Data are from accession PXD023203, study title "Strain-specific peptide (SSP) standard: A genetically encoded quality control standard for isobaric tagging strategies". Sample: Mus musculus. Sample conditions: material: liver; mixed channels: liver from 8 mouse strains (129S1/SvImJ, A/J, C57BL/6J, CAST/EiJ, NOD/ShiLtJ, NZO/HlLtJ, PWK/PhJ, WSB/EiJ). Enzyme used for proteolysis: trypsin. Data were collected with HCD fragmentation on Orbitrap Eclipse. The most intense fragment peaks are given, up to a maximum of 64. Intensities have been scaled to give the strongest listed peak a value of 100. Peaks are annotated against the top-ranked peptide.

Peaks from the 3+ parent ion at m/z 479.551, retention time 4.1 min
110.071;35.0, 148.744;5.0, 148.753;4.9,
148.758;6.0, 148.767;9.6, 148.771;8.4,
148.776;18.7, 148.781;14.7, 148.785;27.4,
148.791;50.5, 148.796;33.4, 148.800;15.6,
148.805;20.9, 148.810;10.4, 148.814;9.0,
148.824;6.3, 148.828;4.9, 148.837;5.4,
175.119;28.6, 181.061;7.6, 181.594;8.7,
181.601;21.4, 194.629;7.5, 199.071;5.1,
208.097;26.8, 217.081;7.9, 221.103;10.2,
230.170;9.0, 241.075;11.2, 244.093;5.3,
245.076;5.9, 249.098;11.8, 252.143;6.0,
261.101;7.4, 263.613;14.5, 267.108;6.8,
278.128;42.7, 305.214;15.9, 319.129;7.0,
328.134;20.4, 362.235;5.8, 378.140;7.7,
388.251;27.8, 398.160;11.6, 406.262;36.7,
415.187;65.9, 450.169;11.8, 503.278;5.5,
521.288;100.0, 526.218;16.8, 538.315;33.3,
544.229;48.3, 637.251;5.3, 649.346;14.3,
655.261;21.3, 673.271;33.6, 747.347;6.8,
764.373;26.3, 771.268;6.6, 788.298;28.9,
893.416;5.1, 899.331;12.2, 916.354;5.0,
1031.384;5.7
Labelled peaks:
- y1+ +R, 175.119
- y2+ +C, 278.128
- y3+ +H, 415.187
- y3++, 208.097
- y4+ +E, 544.229
- y5+ +E, 673.271
- y6+ +D, 788.298
- y7+ +Q, 916.354
- y8+ +D, 1031.384
- b1+ +[TMTpro]-T, 406.262
- b2+ +D, 521.288
- b3+ +Q, 649.346
- b4+ +D, 764.373
- b5+ +E, 893.416
- y2-NH3+, 261.101
- y3-NH3+, 398.160
- y4-H2O+, 526.218
- y4-H2O++, 263.613
- y5-H2O+, 655.261
- y5-H2O++, 328.134
- y6-NH3+, 771.268
- y7-NH3+, 899.331
- y7-NH3++, 450.169
- b2-H2O+, 503.278
- b4-NH3+, 747.347
- int(DE-CO), 217.081
- int(HC), 241.075
- int(DQ), 244.093
- int(DE), 245.076
- int(EH-H2O), 249.098
- int(EH), 267.108
- imm. H, 110.071
- tag ion, 305.214
Suggested sequence: [TMTpro]-TDQDEEHCR (prob. 99%)
Formula: C50[13C]7H90N16[15N]2O23S
Theoretical neutral mass: 1435.6322 Da
Order taken from the database: none